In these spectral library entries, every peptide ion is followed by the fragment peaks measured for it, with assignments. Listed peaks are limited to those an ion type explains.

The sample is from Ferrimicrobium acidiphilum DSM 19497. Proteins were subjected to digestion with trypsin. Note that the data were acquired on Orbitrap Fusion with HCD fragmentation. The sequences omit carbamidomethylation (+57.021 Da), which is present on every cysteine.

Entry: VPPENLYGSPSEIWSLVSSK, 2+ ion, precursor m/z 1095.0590
169.133 9 a2
197.128 8 b2
321.176 6 y3
324.154 5 internal-PPE
341.145 4 internal-PEN
420.246 5 y4
438.201 4 internal-PPEN
551.279 4 internal-PPENL
620.364 4 y6
622.356 4 a6
650.351 8 b6
714.347 5 internal-PPENLY
806.438 6 y7
813.421 5 b7
939.450 3 b9-H2O
957.465 3 b9
996.999 3 y18^2
997.500 7 y18^2 M+1
1037.016 6 y19-NH3^2
1045.526 51 y19^2
1046.027 100 y19^2 M+1
1232.652 19 y11
1319.688 4 y12
1376.698 17 y13
1539.767 16 y14
1652.872 4 y15
1992.979 14 y18
1993.986 23 y18 M+1
Probability correct: 0.99

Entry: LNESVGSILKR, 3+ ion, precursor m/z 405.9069
159.112 12 internal-SV-CO
175.118 13 y1
187.107 4 internal-SV
199.071 8 internal-ES-H2O
200.139 4 a2
211.107 11 b2-NH3
216.097 10 internal-NE-CO
217.082 3 internal-ES
226.082 7 internal-NE-H2O
228.134 13 b2
244.093 16 internal-NE
303.214 9 y2
308.711 5 y5^2
313.114 9 internal-NES-H2O
331.124 5 internal-NES
337.221 24 y6^2
386.756 21 y7^2
416.298 22 y3
430.272 18 y8^2
485.788 26 y9-H2O^2
494.793 16 y9^2
529.382 13 y4
543.302 26 y10-NH3^2
551.815 22 y10^2
616.414 18 y5
655.423 4 y6-H2O
656.413 4 y6-NH3
673.436 100 y6
772.504 26 y7
859.536 38 y8
Probability correct: 0.99